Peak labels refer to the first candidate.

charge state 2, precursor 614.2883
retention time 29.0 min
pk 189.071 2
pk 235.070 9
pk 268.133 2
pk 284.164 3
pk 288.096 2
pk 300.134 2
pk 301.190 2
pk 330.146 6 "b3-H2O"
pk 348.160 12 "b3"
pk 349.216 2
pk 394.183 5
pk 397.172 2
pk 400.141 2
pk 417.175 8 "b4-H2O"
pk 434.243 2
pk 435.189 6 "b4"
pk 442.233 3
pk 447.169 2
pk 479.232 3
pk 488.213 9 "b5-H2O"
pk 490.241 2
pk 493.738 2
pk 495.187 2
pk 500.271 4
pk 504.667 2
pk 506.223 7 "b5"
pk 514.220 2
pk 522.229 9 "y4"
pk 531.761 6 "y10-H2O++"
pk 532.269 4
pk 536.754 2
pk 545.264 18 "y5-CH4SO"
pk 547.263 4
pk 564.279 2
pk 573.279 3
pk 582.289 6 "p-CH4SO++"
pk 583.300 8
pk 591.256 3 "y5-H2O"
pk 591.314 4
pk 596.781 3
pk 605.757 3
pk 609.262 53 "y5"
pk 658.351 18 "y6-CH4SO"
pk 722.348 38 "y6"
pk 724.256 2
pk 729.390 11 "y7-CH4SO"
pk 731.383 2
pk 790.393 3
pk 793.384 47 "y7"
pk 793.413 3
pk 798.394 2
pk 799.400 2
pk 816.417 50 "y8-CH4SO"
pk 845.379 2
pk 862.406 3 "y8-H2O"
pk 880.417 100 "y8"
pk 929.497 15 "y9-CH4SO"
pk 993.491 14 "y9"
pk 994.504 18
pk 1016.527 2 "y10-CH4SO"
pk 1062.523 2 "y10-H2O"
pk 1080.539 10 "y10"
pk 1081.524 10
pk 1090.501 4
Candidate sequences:
  M(ox)SLSALSEM(ox)AR | 99%
Modified residues: oxidation on M1 and oxidation on M9; Theoretical neutral mass: 1226.5635 Da; Bond coverage: 7 of 10; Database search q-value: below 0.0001; Protein's organism: Bos taurus; Precursor neutral mass: 1226.562 Da; Residues whose order the peaks leave open: E8-R11

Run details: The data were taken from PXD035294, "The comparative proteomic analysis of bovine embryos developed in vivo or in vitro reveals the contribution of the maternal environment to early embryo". Sample origin: Bos taurus. Experimental condition: material: pool of 4 embryos; time: blastocyst. Digestion protease: trypsin. The spectra were recorded on timsTOF.